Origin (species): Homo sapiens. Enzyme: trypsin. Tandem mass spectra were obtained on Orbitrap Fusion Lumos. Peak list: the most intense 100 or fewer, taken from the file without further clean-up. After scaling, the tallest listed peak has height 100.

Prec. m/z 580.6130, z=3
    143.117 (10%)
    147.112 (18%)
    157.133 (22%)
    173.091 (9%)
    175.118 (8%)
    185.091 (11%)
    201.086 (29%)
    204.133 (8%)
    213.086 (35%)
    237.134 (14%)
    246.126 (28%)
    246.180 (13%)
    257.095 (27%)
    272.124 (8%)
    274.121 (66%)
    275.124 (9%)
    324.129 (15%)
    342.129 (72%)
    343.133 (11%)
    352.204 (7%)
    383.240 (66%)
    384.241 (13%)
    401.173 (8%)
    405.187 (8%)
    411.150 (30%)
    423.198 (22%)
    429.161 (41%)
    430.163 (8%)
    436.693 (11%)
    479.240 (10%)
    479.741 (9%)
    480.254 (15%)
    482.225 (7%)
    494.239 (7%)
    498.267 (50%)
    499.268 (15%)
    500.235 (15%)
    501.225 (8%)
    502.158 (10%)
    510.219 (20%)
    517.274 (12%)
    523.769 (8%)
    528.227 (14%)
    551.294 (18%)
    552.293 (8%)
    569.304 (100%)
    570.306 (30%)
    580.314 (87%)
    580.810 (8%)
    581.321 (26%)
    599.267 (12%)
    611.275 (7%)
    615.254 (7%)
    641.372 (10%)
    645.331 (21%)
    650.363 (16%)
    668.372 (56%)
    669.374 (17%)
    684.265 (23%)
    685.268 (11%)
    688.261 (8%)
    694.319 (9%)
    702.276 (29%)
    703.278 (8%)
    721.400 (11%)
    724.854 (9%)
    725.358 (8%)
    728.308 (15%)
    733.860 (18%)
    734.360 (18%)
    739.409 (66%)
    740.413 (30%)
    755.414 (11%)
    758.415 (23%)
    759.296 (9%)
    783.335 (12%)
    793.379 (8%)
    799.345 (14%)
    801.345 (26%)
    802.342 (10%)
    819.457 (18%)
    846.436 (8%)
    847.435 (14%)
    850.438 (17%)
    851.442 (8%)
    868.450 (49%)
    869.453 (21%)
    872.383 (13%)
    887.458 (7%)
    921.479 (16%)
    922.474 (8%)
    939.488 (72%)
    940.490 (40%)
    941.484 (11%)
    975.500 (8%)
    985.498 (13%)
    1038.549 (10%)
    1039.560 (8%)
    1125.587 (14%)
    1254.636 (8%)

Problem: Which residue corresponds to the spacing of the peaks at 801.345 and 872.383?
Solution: Taking the difference yields 71.038, in agreement with alanine (A), residue mass 71.037.

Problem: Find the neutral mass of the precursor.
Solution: Result 1738.817 Da; calc: (m/z − 1.00728) × 3.

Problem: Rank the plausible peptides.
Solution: IC(+57.02)PDESVAEAVAN(+0.98)HVK (0.99)

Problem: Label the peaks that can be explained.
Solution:
569.304,y5
939.488,y9
342.129,int. PDE
274.121,b2
383.240,y3
739.409,y7
668.372,y6
498.267,y4
868.450,y8
429.161,int. PDES
940.490,y9 M+1
213.086,int. PD
570.306,y5 M+1
740.413,y7 M+1
201.086,int. AE
702.276,b6
246.126,a2
801.345,b7
684.265,b6-H2O
423.198,int. VAN(+0.98)H
869.453,y8 M+1
734.360,y14^2 M+1
733.860,y14^2
147.112,y1
850.438,y8-H2O
669.374,y6 M+1
921.479,y9-H2O
499.268,y4 M+1
324.129,int. AN(+0.98)H
480.254,y4-H2O
237.134,int. HV
1125.587,y11
528.227,int. PDESV
246.180,y2
872.383,b8
384.241,y3 M+1
599.267,int. PDESVA
783.335,b7-H2O
185.091,int. PD-CO
685.268,b6-H2O M+1
343.133,int. PDE M+1
502.158,int. C(+57.02)PDE
1038.549,y10
802.342,b7 M+1
173.091,int. AE-CO
275.124,b2 M+1
724.854,y14-H2O^2
703.278,b6 M+1
725.358,y14-H2O^2 M+1
851.442,y8-H2O M+1
430.163,int. PDES M+1
922.474,y9-H2O M+1
1039.560,y10 M+1
1254.636,y12
272.124,int. AEA

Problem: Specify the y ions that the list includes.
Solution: y1, y2, y3, y4, y5, y6, y7, y8, y9, y10, y11, y12 and y14.